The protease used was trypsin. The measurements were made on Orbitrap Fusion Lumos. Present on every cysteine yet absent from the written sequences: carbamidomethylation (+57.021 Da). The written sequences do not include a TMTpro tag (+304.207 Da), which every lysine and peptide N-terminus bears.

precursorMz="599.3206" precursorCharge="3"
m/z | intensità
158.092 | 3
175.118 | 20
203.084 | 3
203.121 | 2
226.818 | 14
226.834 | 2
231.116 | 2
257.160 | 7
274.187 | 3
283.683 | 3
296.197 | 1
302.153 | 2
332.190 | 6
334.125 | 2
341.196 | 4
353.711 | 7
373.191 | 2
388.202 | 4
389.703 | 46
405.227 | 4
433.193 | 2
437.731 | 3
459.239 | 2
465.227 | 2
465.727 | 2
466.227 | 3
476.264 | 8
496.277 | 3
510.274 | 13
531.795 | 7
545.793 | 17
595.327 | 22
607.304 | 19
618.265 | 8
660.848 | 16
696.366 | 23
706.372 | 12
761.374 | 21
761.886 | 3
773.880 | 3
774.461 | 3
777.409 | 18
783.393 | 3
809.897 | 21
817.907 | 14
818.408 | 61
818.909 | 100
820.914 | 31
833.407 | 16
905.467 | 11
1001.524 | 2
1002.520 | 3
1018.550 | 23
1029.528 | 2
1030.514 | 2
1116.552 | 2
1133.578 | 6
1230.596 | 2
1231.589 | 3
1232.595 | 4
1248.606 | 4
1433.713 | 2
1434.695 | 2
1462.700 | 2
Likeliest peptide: SRDDLQAVMAMVR
Match confidence: very high
PTMs: only the fixed ones | Chemical formula: C68[13C]7H131N21[15N]2O23S2 | Mass error: -0.3 ppm | Intensity explained: 52% | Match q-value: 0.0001
Peaks accounted for: 158.092 is y1-NH3 | 175.118 is y1 | 203.084 is int. MA | 203.121 is int. VM-CO | 231.116 is int. VM | 257.160 is y2-NH3 | 274.187 is y2 | 302.153 is int. AVM | 332.190 is b3(2+) | 334.125 is int. MAM | 373.191 is int. AVMA | 388.202 is y3-NH3 | 389.703 is b4(2+) | 405.227 is y3 | 433.193 is int. VMAM | 437.731 is b5-NH3(2+) | 459.239 is y4-NH3 | 476.264 is y4 | 510.274 is b6(2+) | 545.793 is b7(2+) | 595.327 is b8(2+) | 607.304 is y5 | 660.848 is b9(2+) | 696.366 is b10(2+) | 706.372 is y6 | 761.374 is b4-NH3 | 761.886 is b11(2+) | 777.409 is y7 | 905.467 is y8 | 1001.524 is b6-H2O | 1002.520 is b6-NH3 | 1018.550 is y9 | 1116.552 is y10-NH3 | 1133.578 is y10 | 1230.596 is y11-H2O | 1231.589 is y11-NH3 | 1232.595 is y11-NH3 iso1 | 1248.606 is y11